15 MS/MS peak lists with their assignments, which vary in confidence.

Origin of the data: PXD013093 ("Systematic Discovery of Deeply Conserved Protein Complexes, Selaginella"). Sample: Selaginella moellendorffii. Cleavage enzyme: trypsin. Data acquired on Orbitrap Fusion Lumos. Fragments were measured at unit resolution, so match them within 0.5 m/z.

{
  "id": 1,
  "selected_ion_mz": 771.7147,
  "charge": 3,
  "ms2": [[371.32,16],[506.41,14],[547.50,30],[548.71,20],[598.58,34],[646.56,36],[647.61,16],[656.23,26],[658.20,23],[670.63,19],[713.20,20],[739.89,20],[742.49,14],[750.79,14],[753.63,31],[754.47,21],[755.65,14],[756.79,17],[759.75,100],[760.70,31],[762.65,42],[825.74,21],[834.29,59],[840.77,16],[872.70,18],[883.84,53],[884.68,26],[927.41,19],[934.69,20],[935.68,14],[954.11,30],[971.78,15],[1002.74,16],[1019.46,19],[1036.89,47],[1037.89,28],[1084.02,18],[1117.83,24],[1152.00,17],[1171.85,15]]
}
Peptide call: AKADHEEVSEVDNELVSAIEK selected as M+1
Match probability: 60%
Close rivals: AKADHEEVSEVDN(+0.98)ELVSAIEK (prob. 25%)
Annotated peaks for the leading candidate: 547.50 (y5), 646.56 (y6), 759.75 (y7), 1002.74 (y9), 1117.83 (y10), 598.58 (b11^2), 656.23 (b12^2), 713.20 (b13^2), 834.29 (b15^2), 883.84 (b16^2), 927.41 (b17^2), 1019.46 (b19^2), 506.41 (b5-NH3), 647.61 (y6 M+1), 760.70 (y7 M+1)

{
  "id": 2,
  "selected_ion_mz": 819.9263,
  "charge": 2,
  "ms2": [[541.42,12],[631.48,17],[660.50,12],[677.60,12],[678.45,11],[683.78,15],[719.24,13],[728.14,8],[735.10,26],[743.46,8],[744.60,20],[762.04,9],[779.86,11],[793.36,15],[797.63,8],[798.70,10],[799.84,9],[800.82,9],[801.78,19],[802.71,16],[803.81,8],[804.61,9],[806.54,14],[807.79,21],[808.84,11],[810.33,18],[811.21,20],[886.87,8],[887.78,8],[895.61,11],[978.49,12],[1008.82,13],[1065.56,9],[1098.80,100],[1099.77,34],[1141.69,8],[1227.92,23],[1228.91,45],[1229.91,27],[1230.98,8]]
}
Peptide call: VAIQEPDAALGN(+0.98)GGLGR
Match probability: 85%
Calculated monoisotopic mass: 1637.8373 Da
Annotated peaks: 631.48 (y7), 744.60 (y8), 1098.80 (y12), 735.10 (y15^2), 541.42 (b5), 895.61 (b9), 1008.82 (b10), 797.63 (y9-H2O), 806.54 (b8-H2O), 811.21 (precursor-H2O^2), 1099.77 (y12 M+1)

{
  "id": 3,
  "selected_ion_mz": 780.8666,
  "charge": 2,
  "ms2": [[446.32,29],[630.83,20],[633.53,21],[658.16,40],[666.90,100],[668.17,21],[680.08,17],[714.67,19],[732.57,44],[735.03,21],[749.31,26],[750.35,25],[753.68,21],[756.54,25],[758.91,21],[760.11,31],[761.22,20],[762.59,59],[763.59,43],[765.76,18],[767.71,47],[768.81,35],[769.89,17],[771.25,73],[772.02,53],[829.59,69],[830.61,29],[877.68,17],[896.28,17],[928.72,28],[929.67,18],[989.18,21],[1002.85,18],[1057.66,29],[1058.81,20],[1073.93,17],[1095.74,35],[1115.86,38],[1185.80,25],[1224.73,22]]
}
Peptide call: DIFQEVYEAEW(+3.99)K
Match probability: 90%
Calculated monoisotopic mass: 1559.7144 Da
Annotated peaks: 829.59 (y6), 928.72 (y7), 1057.66 (y8), 1185.80 (y9), 666.90 (y10^2), 633.53 (b5), 732.57 (b6), 1095.74 (b9), 1224.73 (b10), 877.68 (b7-H2O), 714.67 (y11-H2O^2 or b6-H2O), 830.61 (y6 M+1), 929.67 (y7 M+1), 1058.81 (y8 M+1)

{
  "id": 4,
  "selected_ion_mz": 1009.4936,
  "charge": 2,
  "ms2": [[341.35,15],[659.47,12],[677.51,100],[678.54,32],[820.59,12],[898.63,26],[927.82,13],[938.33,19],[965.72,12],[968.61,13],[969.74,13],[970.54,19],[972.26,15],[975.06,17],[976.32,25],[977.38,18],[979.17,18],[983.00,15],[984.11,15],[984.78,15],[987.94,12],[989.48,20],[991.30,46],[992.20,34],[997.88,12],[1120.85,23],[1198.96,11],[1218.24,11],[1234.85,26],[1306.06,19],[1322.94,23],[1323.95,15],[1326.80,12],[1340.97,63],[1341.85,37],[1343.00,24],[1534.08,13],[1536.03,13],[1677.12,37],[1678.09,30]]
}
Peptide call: AAGGGGGGGEAQEQAAAPPAAPPK selected as M+1
Match probability: 40%
Annotated peaks: 341.35 (y3), 677.51 (y7), 938.33 (y22^2), 1340.97 (b17), 1677.12 (b21), 659.47 (y7-H2O), 1322.94 (b17-H2O), 678.54 (y7 M+1), 1323.95 (b17-H2O M+1), 1341.85 (b17 M+1), 1678.09 (b21 M+1)

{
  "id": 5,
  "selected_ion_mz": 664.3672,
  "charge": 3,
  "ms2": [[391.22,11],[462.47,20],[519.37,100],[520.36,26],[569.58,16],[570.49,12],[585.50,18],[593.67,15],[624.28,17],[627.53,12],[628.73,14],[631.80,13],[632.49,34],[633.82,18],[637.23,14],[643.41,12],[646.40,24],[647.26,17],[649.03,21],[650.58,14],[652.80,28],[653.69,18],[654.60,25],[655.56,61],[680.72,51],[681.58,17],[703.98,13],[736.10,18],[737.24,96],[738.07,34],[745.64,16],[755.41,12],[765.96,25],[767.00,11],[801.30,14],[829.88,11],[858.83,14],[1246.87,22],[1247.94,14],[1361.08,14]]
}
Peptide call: TTIVGLVYQDGVILGADTR
Match probability: 90%
Calculated monoisotopic mass: 1990.0735 Da
Annotated peaks: 391.22 (y3), 462.47 (y4), 519.37 (y5), 632.49 (y6), 745.64 (y7), 654.60 (y12^2), 703.98 (y13^2), 585.50 (b6), 1246.87 (b12), 624.28 (b12^2), 680.72 (b13^2), 737.24 (b14^2), 801.30 (b16^2), 858.83 (b17^2), 520.36 (y5 M+1), 1247.94 (b12 M+1)

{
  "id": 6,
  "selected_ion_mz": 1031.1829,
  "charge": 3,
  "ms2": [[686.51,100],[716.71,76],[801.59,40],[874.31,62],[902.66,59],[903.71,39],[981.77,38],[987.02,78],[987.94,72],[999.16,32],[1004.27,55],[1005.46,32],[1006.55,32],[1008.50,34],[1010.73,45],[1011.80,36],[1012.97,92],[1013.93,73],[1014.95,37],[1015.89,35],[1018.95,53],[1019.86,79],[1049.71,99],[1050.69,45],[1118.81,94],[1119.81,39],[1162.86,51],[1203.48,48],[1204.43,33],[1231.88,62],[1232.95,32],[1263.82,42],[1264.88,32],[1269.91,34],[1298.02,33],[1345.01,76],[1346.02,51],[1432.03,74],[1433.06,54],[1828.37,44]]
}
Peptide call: ALKEEGYEVVLINSNPATIM(+15.99)TDPDLADR selected as M+1
Match probability: 85%
Calculated monoisotopic mass: 3089.5227 Da
Annotated peaks: 686.51 (y6), 801.59 (y7), 902.66 (y8), 1049.71 (y9), 1162.86 (y10), 1263.82 (y11), 1432.03 (y13), 716.71 (y13^2), 874.31 (y16^2), 987.02 (y18^2), 1019.86 (b9), 1118.81 (b10), 1231.88 (b11), 1345.01 (b12), 1203.48 (b22^2), 903.71 (y8 M+1), 1050.69 (y9 M+1), 1119.81 (b10 M+1), 1232.95 (b11 M+1), 1264.88 (y11 M+1), 1346.02 (b12 M+1), 1433.06 (y13 M+1)

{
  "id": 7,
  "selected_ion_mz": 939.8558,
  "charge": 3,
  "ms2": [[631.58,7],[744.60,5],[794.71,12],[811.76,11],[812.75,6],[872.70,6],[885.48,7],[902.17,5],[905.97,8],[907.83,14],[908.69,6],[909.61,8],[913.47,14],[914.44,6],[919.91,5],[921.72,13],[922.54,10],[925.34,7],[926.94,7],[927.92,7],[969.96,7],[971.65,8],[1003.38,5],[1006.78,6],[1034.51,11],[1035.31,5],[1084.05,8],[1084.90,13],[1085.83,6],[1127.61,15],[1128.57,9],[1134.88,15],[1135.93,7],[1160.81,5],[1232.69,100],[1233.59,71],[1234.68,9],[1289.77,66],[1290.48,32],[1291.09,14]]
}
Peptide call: THNPLSVELGPGILSN(+0.98)IFDGIQRPLK selected as M+1
Match probability: 70%
Close rivals: THNPLSVELGPGILSNIFDGIQ(+0.98)RPLK selected as M+1 (prob. 10%)
Annotated peaks for the leading candidate: 811.76 (y7), 913.47 (y17^2), 969.96 (y18^2), 1034.51 (y19^2), 1084.05 (y20^2), 1232.69 (y23^2), 1289.77 (y24^2), 905.97 (y25^3), 872.70 (b17^2), 909.61 (y8-NH3), 1127.61 (y21^2 or b11-H2O), 812.75 (y7 M+1)

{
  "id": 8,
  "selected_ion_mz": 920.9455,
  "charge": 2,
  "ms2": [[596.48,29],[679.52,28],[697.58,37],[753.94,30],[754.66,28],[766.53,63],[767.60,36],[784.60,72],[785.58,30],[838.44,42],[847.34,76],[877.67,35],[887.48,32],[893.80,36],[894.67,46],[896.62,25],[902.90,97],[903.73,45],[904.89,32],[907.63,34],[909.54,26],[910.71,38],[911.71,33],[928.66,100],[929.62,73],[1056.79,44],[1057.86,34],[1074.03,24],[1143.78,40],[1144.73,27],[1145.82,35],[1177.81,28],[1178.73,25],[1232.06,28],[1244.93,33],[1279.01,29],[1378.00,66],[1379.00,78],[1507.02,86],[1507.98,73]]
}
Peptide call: VAYDFTSKPPATVEWE selected as M+1
Match probability: 98%
Calculated monoisotopic mass: 1838.8727 Da
Annotated peaks: 928.66 (y8), 1056.79 (y9), 1143.78 (y10), 1244.93 (y11), 596.48 (b5), 697.58 (b6), 784.60 (b7), 1177.81 (b11), 1279.01 (b12), 1378.00 (b13), 847.34 (b15^2), 679.52 (b6-H2O), 766.53 (b7-H2O), 894.67 (b8-H2O), 753.94 (y13^2 or b14^2), 1507.02 (y13 or b14), 767.60 (b7-H2O M+1), 785.58 (b7 M+1), 929.62 (y8 M+1), 1057.86 (y9 M+1), 1144.73 (y10 M+1), 1178.73 (b11 M+1)

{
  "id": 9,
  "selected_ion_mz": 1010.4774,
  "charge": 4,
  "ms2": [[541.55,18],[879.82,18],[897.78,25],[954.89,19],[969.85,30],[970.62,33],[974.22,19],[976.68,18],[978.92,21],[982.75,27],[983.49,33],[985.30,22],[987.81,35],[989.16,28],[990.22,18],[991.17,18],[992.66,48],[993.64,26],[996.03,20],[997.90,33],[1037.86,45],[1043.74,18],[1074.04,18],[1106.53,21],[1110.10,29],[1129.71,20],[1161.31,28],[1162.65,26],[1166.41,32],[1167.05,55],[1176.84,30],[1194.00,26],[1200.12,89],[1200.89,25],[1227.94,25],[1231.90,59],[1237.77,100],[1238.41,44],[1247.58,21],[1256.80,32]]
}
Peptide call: no reliable match

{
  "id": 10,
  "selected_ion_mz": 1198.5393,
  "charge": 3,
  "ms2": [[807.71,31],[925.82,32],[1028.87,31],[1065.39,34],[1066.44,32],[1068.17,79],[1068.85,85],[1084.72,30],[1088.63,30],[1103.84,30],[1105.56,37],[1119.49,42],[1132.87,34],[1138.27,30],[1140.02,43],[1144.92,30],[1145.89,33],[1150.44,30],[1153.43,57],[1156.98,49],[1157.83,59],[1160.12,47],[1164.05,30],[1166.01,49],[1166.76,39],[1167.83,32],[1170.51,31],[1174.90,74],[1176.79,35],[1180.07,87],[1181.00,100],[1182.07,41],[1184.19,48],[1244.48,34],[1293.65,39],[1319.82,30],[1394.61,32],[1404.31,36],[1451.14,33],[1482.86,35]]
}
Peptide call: none found

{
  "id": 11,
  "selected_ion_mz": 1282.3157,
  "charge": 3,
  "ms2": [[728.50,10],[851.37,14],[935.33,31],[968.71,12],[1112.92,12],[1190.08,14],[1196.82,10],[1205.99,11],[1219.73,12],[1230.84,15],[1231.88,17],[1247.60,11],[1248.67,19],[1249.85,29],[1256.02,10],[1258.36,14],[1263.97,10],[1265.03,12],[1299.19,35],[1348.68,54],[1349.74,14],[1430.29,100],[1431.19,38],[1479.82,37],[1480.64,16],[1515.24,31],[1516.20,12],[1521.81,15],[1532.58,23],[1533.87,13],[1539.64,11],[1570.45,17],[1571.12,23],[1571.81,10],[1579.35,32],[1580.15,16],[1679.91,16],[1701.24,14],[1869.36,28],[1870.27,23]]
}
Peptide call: unassigned

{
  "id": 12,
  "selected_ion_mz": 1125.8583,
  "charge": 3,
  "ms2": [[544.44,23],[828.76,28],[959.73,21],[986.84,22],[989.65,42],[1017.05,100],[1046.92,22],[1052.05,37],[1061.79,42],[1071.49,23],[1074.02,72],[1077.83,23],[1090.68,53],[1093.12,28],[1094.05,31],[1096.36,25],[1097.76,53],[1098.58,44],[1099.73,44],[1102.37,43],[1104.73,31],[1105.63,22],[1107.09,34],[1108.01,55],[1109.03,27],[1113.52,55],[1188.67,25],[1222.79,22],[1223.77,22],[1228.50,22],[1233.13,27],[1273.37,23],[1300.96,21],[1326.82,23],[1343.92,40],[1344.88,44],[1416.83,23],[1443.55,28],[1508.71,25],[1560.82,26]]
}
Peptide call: VSAVTDQQTGQDIGTTQNDLDDDEGGGLALNAR selected as M+1
Match probability: 35%
Close rivals: VSAVTDQQTGQDIGTTQN(+0.98)DLDDDEGGGLALNAR (prob. 10%); VSAVTDQQTGQDIGTTQ(+0.98)NDLDDDEGGGLALNAR (prob. 5%)
Annotated peaks for the leading candidate: 544.44 (y5)

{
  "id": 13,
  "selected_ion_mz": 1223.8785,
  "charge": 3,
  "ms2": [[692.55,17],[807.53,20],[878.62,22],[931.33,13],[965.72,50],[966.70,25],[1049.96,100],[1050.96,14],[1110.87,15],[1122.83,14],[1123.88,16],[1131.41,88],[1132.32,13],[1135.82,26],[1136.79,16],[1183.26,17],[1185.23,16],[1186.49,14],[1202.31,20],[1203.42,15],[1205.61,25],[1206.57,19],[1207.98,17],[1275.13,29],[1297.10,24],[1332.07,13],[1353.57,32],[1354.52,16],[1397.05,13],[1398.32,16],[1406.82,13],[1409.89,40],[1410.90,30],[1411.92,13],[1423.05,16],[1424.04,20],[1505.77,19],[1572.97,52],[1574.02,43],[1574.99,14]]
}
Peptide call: GPFSGESPSYLTGEYPGDYGWDTAGLSADPETFAK
Match probability: 90%
Calculated monoisotopic mass: 3668.6107 Da
Annotated peaks: 692.55 (y6), 807.53 (y7), 878.62 (y8), 965.72 (y9), 1135.82 (y11), 1423.05 (y14), 1049.96 (y20^2), 1131.41 (y21^2), 1409.89 (b14), 1572.97 (b15), 1353.57 (b26^2), 1397.05 (b27^2), 966.70 (y9 M+1), 1136.79 (y11 M+1), 1410.90 (b14 M+1), 1574.02 (b15 M+1)

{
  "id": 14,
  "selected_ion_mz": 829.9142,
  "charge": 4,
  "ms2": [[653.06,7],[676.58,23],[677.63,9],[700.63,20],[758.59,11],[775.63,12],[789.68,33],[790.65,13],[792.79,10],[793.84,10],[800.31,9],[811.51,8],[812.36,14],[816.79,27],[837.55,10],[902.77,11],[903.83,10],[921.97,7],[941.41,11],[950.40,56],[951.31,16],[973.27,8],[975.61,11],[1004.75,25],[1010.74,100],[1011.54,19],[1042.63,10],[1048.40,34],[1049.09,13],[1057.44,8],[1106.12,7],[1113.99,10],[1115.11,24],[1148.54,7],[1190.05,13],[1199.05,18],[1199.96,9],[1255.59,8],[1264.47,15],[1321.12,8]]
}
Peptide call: QAFDEAIAELDTLGEESYKDSTLIM(+15.99)QLLR selected as M+1
Match probability: 50%
Close rivals: QAFDEAIAELDTLGEESYKDSTLIM(+15.99)Q(+0.98)LLR (prob. 20%)
Annotated peaks for the leading candidate: 676.58 (y5), 789.68 (y6), 902.77 (y7), 792.79 (y13^2), 921.97 (y15^2), 950.40 (y16^2), 775.63 (b7), 975.61 (b9), 653.06 (b12^2), 1113.99 (b20^2), 1264.47 (b23^2), 1321.12 (b24^2), 1048.40 (y18-H2O^2), 758.59 (b7-NH3), 677.63 (y5 M+1), 790.65 (y6 M+1)

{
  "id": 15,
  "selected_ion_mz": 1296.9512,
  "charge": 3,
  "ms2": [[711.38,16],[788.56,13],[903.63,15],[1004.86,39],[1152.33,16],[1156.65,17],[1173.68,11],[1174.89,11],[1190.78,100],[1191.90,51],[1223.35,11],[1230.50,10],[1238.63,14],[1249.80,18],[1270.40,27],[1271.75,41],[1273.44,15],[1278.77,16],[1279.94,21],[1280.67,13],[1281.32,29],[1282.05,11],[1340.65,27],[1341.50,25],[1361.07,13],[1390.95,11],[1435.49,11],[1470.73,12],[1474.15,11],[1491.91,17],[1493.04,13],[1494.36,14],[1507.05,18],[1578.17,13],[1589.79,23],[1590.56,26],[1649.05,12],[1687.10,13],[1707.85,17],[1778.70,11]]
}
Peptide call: MTPQPGVPAEEAGAAVAAESSTGTWTTVWTDGLTNLDR selected as M+1
Match probability: 70%
Annotated peaks: 788.56 (y7), 903.63 (y8), 1004.86 (y9), 1190.78 (y10), 1390.95 (y12), 1491.91 (y13), 711.38 (b7), 1507.05 (b16), 1649.05 (b18), 1249.80 (b26^2), 1173.68 (y10-NH3), 1271.75 (y11-H2O), 1340.65 (y26^2 or b28-H2O^2), 1493.04 (y13 M+1)